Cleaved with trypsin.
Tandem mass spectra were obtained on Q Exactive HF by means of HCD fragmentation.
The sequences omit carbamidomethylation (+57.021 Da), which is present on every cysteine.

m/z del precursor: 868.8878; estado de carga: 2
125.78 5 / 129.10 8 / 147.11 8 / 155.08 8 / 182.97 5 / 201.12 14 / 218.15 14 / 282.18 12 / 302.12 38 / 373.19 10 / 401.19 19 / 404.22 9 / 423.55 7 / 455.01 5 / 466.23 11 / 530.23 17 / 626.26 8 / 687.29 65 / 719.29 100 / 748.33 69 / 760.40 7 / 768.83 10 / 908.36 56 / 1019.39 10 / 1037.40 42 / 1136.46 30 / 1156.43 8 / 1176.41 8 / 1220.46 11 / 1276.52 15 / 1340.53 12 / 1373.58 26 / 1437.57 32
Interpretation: LSVPGM(ox)VECPSCGEAK 0.99
Error: +1.8 ppm | Intensity explained: 86% | Measured neutral mass: 1735.761 Da
What each peak is:
ion	m/z
y1-H2O	129.10
y1	147.11
PG internal	155.08
b2	201.12
y2	218.15
b3-H2O	282.18
PGM(ox) internal	302.12
VPGM(ox) internal	401.19
y4	404.22
PGM(ox)VE internal	530.23
y13-CH4SO^2+	687.29
y13^2+	719.29
y7	748.33
y14^2+	768.83
y8	908.36
y9-H2O	1019.39
y9	1037.40
y10	1136.46
y12	1340.53
y13-CH4SO	1373.58
y13	1437.57